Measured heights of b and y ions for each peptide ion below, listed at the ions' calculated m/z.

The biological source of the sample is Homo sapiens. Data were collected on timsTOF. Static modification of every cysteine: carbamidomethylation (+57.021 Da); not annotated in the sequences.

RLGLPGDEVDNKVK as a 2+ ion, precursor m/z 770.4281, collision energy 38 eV
374.276 58 y3
440.298 37 b4
709.399 100 b7
831.457 60 y7
838.442 75 b8
946.484 53 y8
1003.505 9 y9
1052.537 44 b10
1393.743 33 b13

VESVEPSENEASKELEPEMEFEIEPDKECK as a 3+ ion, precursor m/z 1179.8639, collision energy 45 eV
316.150 100 b3
436.186 89 y3
544.261 92 b5
564.281 44 y4
776.361 58 y6
1018.487 74 y8

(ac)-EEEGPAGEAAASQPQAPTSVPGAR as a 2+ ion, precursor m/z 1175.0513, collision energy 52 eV
400.230 55 y4
499.299 100 y5
586.331 69 y6
784.431 66 y8
855.468 91 y9
983.527 27 y10
1080.580 76 y11
1141.464 86 b12
1208.638 65 y12
1295.670 40 y13
1437.745 49 y15
1694.846 73 y18

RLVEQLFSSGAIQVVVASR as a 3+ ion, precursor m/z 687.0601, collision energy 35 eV
370.227 62 b6++
432.257 38 y4
498.303 42 b4
531.325 86 y5
559.304 64 b10++
626.362 34 b5
630.393 100 y6
651.364 32 b12++
715.394 30 b13++
739.446 55 b6
758.452 100 y7
764.928 27 b14++
871.536 35 y8
886.515 26 b7
973.547 15 b8
999.595 16 y10
1086.627 20 y11
1301.721 32 b12
1429.780 6 b13

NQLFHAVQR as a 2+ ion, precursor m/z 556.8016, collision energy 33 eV
243.109 87 b2
356.193 100 b3
402.246 37 y3
473.283 55 y4
503.261 34 b4
610.342 44 y5
757.410 82 y6
870.494 99 y7
938.484 31 b8

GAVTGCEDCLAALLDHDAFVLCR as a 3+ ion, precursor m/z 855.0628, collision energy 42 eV
329.182 62 b4
335.150 25 y2
386.203 39 b5
448.234 44 y3
509.250 59 y8++
547.302 75 y4
566.764 49 y9++
694.370 64 y5
715.366 50 y12++
765.408 31 y6
807.427 100 y14++
842.377 57 b16++
880.435 50 y7
887.442 70 y15++
944.956 44 y16++
1009.477 67 y17++
1017.493 62 y8
1063.418 20 b10
1089.492 56 y18++
1118.003 59 y19++
1132.520 20 y9
1168.527 60 y20++
1500.763 59 y13

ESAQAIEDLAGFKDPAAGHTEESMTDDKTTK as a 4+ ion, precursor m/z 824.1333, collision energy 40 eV
349.208 100 y3
416.178 59 b4
487.215 88 b5
592.330 88 y5
600.299 58 b6
761.838 62 y13++
808.405 41 y7
825.867 65 y15++
909.912 64 y17++
939.445 68 y8
1026.477 43 y9
1028.490 66 b10
1031.473 44 y19++
1105.008 68 y20++
1133.518 72 y21++
1134.524 36 b22++

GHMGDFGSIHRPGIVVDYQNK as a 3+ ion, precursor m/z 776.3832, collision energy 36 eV
261.156 55 y2
326.128 61 b3
383.150 53 b4
498.177 100 b5
552.278 89 y4
598.275 59 b11++
644.854 44 y11++
645.245 58 b6
667.305 44 y5
675.312 70 b13++
702.266 61 b7
713.383 72 y12++
781.388 33 b15++
789.298 47 b8
865.441 44 y7
888.436 67 b17++
915.487 53 y16++
969.968 45 b18++
973.000 64 y17++
1001.511 41 y18++
1033.997 82 b19++
1067.031 20 y19++
1091.018 41 b20++

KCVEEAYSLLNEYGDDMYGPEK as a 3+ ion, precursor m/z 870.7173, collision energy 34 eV
373.208 41 y3
388.201 38 b3
430.230 45 y4
484.213 61 b8++
517.244 13 b4
587.740 36 y10++
593.293 34 y5
597.297 57 b10++
646.286 37 b5
652.261 58 y11++
654.319 66 b11++
709.282 40 y12++
717.324 47 b6
718.840 76 b12++
724.333 37 y6
765.824 41 y13++
800.372 32 b13++
828.882 32 b14++
839.360 49 y7
880.387 26 b7
943.909 27 b16++
954.387 10 y8
967.419 10 b8
1011.409 100 y9
1080.503 44 b9
1174.472 26 y10
1193.587 33 b10
1303.515 43 y11
1417.558 12 y12

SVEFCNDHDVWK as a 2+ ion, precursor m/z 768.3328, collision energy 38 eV
316.150 73 b3
333.192 60 y2
852.319 100 b7
1073.447 69 y8
1203.474 9 b10
1389.553 50 b11

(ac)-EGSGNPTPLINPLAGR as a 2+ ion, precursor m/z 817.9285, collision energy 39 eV
416.262 47 y4
513.314 44 y5
627.357 99 y6
740.441 51 y7
853.525 49 y8
950.578 100 y9
1051.626 57 y10
1148.679 83 y11
1332.679 68 b13